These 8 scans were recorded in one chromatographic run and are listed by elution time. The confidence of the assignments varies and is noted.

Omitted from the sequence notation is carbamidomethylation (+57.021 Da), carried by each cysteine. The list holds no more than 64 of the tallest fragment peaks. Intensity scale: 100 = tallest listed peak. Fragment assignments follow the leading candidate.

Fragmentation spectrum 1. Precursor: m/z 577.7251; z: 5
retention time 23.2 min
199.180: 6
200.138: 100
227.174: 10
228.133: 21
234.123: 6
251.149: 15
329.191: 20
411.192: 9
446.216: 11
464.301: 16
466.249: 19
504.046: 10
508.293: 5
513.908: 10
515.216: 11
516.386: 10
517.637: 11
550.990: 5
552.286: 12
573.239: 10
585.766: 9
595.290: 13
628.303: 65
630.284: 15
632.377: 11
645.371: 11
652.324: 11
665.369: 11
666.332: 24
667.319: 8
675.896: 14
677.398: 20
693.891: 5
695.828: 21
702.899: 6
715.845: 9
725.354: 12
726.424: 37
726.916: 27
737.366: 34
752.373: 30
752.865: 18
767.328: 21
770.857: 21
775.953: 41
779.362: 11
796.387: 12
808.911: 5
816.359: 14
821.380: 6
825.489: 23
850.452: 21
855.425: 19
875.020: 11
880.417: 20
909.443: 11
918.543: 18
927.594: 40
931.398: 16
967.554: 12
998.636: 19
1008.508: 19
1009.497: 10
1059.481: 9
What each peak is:
  200.138 a_2+
  228.133 b_2+
  464.301 y_8++
  515.216 int DRQD
  516.386 y_4+
  517.637 y_14+++
  632.377 y_11++
  675.896 y_12++
  677.398 y_19+++
  726.424 y_13++
  775.953 y_14++
  825.489 y_15++
  855.425 b_7+
  875.020 y_16++
  918.543 y_17++
  927.594 y_8+
  998.636 y_9+
Peptide call: NILDRQDPPSVVVTSHQAPGEKKKLK [0.90]

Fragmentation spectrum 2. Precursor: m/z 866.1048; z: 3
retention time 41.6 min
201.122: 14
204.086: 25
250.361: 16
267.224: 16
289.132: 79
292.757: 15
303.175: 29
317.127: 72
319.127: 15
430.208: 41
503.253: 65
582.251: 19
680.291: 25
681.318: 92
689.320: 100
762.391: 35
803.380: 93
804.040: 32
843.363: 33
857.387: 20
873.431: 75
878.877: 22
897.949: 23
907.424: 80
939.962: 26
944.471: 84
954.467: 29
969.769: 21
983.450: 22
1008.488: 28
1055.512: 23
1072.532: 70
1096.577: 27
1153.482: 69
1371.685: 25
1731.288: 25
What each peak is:
  303.175 y_2+
  503.253 y_4+
  582.251 b_5+
  681.318 b_6+
  689.320 y_6+
  762.391 b_13++
  873.431 y_8+
  944.471 y_9+
  1055.512 y_10-NH3+
  1072.532 y_10+
Peptide call: SEIDHVKKQCANLQAAIADAEQR isolated at M+1 [0.85]

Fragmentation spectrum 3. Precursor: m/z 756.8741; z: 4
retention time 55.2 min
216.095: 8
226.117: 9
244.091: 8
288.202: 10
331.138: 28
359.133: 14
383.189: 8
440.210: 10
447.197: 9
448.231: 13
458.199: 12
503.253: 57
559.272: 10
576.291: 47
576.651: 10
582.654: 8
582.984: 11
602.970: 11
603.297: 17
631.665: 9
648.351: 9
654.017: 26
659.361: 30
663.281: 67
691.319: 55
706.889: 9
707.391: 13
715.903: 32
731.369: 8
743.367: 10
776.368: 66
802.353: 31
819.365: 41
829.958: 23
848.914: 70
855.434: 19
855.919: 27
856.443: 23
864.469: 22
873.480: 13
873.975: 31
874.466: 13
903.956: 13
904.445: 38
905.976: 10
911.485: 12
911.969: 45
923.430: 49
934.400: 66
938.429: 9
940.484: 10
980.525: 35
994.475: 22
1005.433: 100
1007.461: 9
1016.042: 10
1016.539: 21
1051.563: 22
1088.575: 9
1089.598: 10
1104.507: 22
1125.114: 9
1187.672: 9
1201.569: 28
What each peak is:
  288.202 y_2+
  383.189 int PVAD
  447.197 b_4+
  448.231 y_3+
  559.272 y_4-NH3+
  576.291 y_4+
  691.319 y_5+
  731.369 b_12-H2O++
  802.353 y_6-NH3+
  819.365 y_6+
  855.434 b_14++
  911.969 b_15++
  934.400 y_7+
  938.429 b_8+
  1005.433 y_8+
  1104.507 y_9+
  1201.569 y_10+
Peptide call: NANFKFTDHLKYVMLPVADQDQCIR isolated at M+1 [0.60]; alternatively N[Deamidated]ANFKFTDHLKYVMLPVADQDQCIR [0.20]; alternatively NAN[Deamidated]FKFTDHLKYVMLPVADQDQCIR [0.05]

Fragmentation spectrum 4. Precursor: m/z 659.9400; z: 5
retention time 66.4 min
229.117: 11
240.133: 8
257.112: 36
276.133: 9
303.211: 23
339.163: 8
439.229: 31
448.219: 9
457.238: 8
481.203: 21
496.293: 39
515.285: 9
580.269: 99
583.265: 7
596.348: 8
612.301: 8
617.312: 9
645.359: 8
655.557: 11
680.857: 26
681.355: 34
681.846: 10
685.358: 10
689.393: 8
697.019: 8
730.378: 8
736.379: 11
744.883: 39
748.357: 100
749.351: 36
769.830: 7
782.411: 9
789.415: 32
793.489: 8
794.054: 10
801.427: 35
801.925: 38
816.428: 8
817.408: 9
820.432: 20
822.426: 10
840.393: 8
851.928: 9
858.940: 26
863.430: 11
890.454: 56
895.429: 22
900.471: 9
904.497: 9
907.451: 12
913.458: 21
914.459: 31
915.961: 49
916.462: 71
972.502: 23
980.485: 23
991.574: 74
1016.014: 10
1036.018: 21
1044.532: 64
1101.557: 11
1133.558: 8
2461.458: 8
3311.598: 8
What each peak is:
  229.117 int VE
  276.133 int FQ
  303.211 y_2+
  339.163 b_6++
  448.219 b_8++
  481.203 b_4+
  580.269 b_5+
  680.857 y_10++
  681.355 y_10++ isotope
  730.378 y_6-NH3+
  736.379 y_11-NH3++
  744.883 y_11++
  748.357 b_7+
  801.427 y_12++
  801.925 y_12++ isotope
  858.940 y_13++
  895.429 b_8+
  907.451 y_14-NH3++
  915.961 y_14++
  916.462 y_14++ isotope
  972.502 y_15++
  1016.014 y_16++
  1036.018 y_17-NH3++
  1044.532 y_17++
Peptide call: HVEDVPAFQALGSLNDLQFFRYNSKDRK isolated at M+1 [0.90]

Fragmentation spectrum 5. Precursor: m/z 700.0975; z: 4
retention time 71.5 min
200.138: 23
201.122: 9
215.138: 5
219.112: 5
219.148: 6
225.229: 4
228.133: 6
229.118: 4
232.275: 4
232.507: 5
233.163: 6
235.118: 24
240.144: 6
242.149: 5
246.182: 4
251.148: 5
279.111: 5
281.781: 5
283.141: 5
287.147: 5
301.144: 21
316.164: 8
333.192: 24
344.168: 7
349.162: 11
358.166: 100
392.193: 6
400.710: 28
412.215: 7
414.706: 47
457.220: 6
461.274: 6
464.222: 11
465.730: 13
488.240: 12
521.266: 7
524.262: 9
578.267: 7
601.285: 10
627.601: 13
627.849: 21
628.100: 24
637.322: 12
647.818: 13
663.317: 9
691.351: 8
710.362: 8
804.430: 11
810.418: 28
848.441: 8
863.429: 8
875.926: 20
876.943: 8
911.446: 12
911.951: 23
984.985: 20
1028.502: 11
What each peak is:
  200.138 int NL-CO
  201.122 int SL
  219.112 int FA
  228.133 int NL
  235.118 b_2+
  301.144 b_5++
  316.164 y_2-NH3+
  333.192 y_2+
  349.162 b_6-H2O++
  358.166 b_6++
  414.706 b_7++
  464.222 b_4+
  488.240 b_8++
  521.266 y_4+
  578.267 int PTQHN
  601.285 b_5+
  691.351 int PTQHNL
  710.362 y_11++
  810.418 y_13++
  875.926 y_14++
  911.446 y_15++
  911.951 y_15++ isotope
  984.985 y_16++
  1028.502 b_9-H2O+
Peptide call: HPTQHNLFAMSLFGDRIFYSTWK isolated at M+1 [0.90]

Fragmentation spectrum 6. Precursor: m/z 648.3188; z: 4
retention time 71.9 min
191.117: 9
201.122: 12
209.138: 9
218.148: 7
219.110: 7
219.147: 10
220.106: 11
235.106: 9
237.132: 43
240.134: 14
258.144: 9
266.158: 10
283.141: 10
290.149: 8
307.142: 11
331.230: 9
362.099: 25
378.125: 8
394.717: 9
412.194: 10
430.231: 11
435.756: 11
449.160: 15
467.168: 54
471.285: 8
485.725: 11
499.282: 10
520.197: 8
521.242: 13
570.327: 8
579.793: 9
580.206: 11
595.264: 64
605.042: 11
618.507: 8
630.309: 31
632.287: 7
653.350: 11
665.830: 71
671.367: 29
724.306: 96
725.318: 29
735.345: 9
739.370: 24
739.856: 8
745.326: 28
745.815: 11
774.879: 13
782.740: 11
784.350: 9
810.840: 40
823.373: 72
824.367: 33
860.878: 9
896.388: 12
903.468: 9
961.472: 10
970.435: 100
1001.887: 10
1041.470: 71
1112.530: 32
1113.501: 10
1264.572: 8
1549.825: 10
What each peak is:
  191.117 int FA-CO
  219.110 int FA
  240.134 int KE-H2O
  258.144 int KE
  290.149 int FAA
  307.142 y_2+
  362.099 int MDD
  378.125 int DDF
  412.194 y_6++
  430.231 b_4+
  435.756 b_8++
  449.160 y_3-H2O+
  467.168 y_3+
  485.725 y_7++
  499.282 int KEQL
  521.242 y_8++
  595.264 y_4+
  605.042 y_20++++
  630.309 y_10++
  653.350 b_6-H2O+
  665.830 b_12++
  671.367 b_6+
  724.306 y_5+
  739.370 b_13++
  745.326 y_12++
  774.879 b_14++
  810.840 y_13++
  823.373 y_6+
  970.435 y_7+
  1041.470 y_8+
  1112.530 y_9+
Peptide call: ATKEQLKAVMDDFAAFVEKCCK isolated at M+1 [0.90]

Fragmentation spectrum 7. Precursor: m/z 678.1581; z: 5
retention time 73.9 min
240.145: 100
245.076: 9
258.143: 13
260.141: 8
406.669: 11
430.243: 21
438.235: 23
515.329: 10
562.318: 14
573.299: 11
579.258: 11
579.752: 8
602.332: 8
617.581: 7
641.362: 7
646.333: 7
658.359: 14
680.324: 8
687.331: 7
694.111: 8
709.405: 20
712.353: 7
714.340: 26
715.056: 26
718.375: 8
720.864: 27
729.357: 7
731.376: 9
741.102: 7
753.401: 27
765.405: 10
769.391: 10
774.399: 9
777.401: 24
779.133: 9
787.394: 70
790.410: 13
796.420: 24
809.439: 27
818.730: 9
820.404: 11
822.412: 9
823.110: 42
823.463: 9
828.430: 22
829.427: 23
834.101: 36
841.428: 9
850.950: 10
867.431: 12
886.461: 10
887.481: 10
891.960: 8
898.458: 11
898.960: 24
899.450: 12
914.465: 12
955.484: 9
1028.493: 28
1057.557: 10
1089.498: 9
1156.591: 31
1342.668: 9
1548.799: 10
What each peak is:
  258.143 y_2-NH3+
  260.141 b_2+
  430.243 b_4+
  438.235 y_3+
  658.359 b_6+
  687.331 b_12-NH3++
  714.340 y_5+
  715.056 y_17+++
  753.401 y_18+++
  769.391 b_7-H2O+
  787.394 b_7+
  834.101 y_20+++
  886.461 b_8+
  914.465 y_7+
  1028.493 y_8+
  1156.591 y_9+
Peptide call: MKGLIDEVNQDFTNRINKLKNSLFEYQK isolated at M+1 [0.90]

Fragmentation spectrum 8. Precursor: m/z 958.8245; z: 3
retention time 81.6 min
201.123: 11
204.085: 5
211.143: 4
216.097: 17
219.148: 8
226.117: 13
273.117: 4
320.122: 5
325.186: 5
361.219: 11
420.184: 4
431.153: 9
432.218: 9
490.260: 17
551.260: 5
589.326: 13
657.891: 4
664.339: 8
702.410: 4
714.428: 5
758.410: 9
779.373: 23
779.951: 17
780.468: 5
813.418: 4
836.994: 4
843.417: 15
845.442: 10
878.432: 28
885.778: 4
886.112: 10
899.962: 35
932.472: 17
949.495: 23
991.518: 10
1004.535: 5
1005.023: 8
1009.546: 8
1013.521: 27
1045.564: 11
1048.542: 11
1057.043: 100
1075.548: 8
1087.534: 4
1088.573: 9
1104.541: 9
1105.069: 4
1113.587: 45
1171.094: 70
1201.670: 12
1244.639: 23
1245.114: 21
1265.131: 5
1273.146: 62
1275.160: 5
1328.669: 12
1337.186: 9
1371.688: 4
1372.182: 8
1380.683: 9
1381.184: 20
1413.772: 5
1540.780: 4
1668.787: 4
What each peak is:
  201.123 b_2+
  216.097 int SQ
  273.117 int SQG
  320.122 int GFD
  420.184 int SQGF
  432.218 y_3+
  813.418 y_6-NH3+
  843.417 y_13++
  899.962 y_14++
  949.495 y_15++
  1004.535 y_16-H2O++
  1005.023 y_16-NH3++
  1013.521 y_16++
  1048.542 y_17-NH3++
  1057.043 y_17++
  1075.548 b_10+
  1105.069 y_18-NH3++
  1113.587 y_18++
  1171.094 y_19++
  1244.639 y_20++
  1273.146 y_21++
  1328.669 y_22-NH3++
  1337.186 y_22++
  1371.688 y_23-H2O++
  1372.182 y_23-NH3++
  1380.683 y_23++
  1381.184 y_23++ isotope
  1540.780 y_12-NH3+
  1668.787 y_13-NH3+
Peptide call: ISQGFDISQVLQVQEELERLEQER isolated at M+1 [0.85]

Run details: Organism of origin: Homo sapiens. Sample conditions: material: urine; method: MStern blot, Q Exactive, 75 min gradient, DDA. Proteins were cut into peptides with trypsin. Precursors were fragmented using HCD.